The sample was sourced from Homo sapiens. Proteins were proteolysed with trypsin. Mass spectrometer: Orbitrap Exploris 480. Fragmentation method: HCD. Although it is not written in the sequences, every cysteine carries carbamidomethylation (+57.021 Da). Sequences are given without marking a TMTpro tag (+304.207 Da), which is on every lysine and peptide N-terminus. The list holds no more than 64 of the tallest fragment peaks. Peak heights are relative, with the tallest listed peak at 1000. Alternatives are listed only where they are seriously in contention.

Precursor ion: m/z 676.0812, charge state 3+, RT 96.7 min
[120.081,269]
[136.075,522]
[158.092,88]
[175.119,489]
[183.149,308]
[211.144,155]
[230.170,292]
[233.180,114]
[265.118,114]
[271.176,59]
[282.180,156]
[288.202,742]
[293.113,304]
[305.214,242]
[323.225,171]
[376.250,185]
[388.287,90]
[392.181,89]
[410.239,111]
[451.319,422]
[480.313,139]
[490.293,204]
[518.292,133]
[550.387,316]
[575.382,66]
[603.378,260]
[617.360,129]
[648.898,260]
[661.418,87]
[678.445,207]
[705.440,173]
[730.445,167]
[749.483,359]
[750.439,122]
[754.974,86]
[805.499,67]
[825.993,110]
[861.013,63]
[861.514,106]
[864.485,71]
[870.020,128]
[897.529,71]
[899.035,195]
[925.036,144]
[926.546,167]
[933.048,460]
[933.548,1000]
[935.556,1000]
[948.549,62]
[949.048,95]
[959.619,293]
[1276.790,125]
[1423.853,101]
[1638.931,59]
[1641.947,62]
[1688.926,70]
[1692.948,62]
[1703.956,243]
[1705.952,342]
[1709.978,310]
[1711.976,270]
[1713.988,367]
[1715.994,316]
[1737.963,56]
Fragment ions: y1 +R 175.119, y2 +L 288.202, y4 +TE 518.292, y5 +V 617.360, y6 +L 730.445, y8 +NK 1276.790, y9 +F 1423.853, y11^2 +NL 825.993, b1 +A 376.250, b2 +N 490.293, b3 +L 603.378, b4 +F 750.439, b5 +N 864.485, b6^2 +K 648.898, b7^2 +L 705.440, b8^2 +V 754.974, b9^2 +T 805.499, b10^2 +E 870.020, y1-17 158.092, y2-17 271.176, b10-18^2 861.013, b10-17^2 861.514, a3 575.382, imm. F 120.081, tag ion 305.214
Best candidate: ANLFNKLVTELR
Confidence: 0.99
Other contenders: none
Elemental formula: C80[13C]14H158N20[15N]4O24; Monoisotopic mass: 2025.2232 Da; Matched intensity: 32%; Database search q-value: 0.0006; Source protein: Apolipoprotein B-100 (APOB, P04114); Order not fixed by the main ion series: none